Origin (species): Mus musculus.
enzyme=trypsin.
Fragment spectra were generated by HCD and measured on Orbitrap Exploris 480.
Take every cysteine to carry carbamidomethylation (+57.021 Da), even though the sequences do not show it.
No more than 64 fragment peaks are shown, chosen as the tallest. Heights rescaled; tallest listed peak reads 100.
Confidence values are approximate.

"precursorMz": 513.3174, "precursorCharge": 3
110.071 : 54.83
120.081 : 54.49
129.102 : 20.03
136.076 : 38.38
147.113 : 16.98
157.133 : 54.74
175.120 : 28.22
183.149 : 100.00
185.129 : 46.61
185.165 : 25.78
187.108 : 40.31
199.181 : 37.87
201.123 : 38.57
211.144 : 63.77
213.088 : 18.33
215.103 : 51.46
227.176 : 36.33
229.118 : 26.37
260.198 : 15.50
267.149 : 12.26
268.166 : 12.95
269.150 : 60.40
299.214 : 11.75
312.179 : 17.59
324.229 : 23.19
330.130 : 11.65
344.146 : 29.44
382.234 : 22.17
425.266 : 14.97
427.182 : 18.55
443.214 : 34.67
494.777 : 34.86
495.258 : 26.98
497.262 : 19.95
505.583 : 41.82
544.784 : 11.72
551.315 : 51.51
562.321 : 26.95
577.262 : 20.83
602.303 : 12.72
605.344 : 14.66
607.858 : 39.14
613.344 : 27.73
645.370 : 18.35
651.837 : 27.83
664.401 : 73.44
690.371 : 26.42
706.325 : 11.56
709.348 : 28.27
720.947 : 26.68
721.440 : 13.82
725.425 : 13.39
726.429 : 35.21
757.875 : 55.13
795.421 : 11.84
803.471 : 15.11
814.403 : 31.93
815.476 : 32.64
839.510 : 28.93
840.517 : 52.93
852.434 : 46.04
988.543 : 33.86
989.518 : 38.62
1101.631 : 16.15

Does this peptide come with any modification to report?
No modification to report.

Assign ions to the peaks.
  175.120 y1+
  312.179 y2+
  425.266 y3+
  562.321 y4+
  690.371 y5+
  803.471 y6+
  988.543 y8+
  494.777 y8++
  1101.631 y9+
  551.315 y9++
  607.858 y10++
  664.401 y11++
  720.947 y12++
  211.144 b2+
  324.229 b3+
  183.149 a2+
  110.071 imm H

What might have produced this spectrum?
PLLLLGQLQHLHR
Reliability: 99%

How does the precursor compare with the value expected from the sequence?
Theoretical m/z = 513.3157, thus error = +3.3 ppm.

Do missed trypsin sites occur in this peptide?
No, none.

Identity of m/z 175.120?
The ion y1+ gives the peak at m/z 175.120; it corresponds to the last residue (R), charge 1+.